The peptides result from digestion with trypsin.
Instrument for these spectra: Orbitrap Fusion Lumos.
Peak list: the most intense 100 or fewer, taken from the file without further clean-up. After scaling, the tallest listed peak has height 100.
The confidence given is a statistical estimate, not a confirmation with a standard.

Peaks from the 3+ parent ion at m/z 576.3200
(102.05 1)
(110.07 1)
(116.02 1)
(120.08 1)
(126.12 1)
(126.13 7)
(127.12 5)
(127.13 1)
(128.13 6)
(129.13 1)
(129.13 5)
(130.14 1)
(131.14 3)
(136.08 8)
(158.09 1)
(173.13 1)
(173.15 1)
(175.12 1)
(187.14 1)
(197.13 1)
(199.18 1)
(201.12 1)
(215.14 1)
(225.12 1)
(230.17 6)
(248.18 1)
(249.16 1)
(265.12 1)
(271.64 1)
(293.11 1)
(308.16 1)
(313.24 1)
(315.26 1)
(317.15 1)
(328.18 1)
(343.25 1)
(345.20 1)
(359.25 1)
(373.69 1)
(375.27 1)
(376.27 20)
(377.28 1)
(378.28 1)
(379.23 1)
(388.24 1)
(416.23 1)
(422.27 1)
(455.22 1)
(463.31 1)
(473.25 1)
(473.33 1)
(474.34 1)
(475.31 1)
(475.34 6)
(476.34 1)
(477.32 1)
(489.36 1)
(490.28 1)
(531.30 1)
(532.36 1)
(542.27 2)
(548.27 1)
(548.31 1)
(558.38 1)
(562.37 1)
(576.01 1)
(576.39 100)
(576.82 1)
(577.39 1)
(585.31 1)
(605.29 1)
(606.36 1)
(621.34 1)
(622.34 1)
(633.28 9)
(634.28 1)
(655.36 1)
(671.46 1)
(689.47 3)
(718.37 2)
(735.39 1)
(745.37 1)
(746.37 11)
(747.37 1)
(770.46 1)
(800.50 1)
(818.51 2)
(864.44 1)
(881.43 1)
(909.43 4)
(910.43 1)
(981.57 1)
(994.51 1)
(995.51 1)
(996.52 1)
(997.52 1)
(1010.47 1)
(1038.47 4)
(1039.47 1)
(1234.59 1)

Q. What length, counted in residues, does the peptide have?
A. Residues: 11.

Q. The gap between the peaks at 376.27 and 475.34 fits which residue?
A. Taking the difference yields 99.07, in agreement with valine (V), residue mass 99.07.

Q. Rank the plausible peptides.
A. [TMT6plex]-DAGC[Carbamidomethyl]LYELTVK[TMT6plex]
Confidence: 99%

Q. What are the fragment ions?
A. y1 +K[TMT6plex] (376.27); y2 +V (475.34); y4 +LT (689.47); y5 +E (818.51); y6 +Y (981.57); b1 +[TMT6plex]-D (345.20); b2 +A (416.23); b3 +G (473.25); b4 +C[Carbamidomethyl] (633.28); b5 +L (746.37); b6 +Y (909.43); b7 +E (1038.47); y1-NH3 (359.25); y3-H2O (558.38); y4-H2O (671.46); y5-H2O (800.50); b9-H2O (1234.59); a2 (388.24); a4 (605.29); a5 (718.37); a6 (881.43); a7 (1010.47); int. TV-CO (173.13); int. LT-CO (187.14); int. LT-H2O (197.13); int. TV (201.12); int. LT (215.14); int. YE-CO (265.12); int. YE (293.11); immonium E (102.05); immonium Y (136.08); whole tag (230.17); tag reporter (126.12); tag reporter (126.13); tag reporter (127.12); tag reporter (127.13); tag reporter (128.13); tag reporter (129.13); tag reporter (129.13); tag reporter (130.14); tag reporter (131.14); y1 13C (377.28); y1 13C2 (378.28); y2 13C (476.34); b4 13C (634.28); b5 13C (747.37); b6 13C (910.43); b7 13C (1039.47)

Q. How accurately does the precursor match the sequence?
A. m/z calculated: 576.3198. Resulting error: +0.3 ppm.